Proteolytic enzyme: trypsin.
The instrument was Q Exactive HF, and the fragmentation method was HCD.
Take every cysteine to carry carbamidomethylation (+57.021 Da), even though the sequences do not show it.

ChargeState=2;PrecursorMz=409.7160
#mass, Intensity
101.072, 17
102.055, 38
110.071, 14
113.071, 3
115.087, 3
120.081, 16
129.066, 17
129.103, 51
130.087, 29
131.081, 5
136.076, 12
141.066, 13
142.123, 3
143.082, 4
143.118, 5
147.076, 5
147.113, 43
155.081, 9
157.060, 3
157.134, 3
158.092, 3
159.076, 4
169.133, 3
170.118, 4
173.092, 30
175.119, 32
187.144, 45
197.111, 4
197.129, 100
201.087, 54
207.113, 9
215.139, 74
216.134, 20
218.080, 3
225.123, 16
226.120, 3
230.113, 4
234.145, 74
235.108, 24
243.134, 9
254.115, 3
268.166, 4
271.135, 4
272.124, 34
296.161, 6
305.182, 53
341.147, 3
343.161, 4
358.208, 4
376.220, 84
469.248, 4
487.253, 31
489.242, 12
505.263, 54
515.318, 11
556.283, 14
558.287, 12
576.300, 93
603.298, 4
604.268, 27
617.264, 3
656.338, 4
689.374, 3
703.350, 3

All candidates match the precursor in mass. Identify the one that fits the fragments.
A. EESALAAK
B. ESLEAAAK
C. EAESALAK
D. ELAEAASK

The answer is D. For the b and y ions, the match counts are 2 for A, 2 for B, 3 for C and 7 for D.

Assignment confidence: 0.99
Marked peaks:
576.300 y6
376.220 y4
215.139 a2
234.145 y2
201.087 AE internal
505.263 y5
305.182 y3
129.103 y1-H2O
147.113 y1
102.055 a1
272.124 AEA internal
487.253 y5-H2O
173.092 AE-CO internal
130.087 y1-NH3
216.134 y2-H2O
225.123 b2-H2O
141.066 AS-H2O internal
558.287 y6-H2O
243.134 b2
296.161 b3-H2O
131.081 AS-CO internal
358.208 y4-H2O
343.161 AEAA internal
159.076 AS internal
230.113 AAS internal
143.082 AA internal
115.087 AA-CO internal
254.115 AEA-H2O internal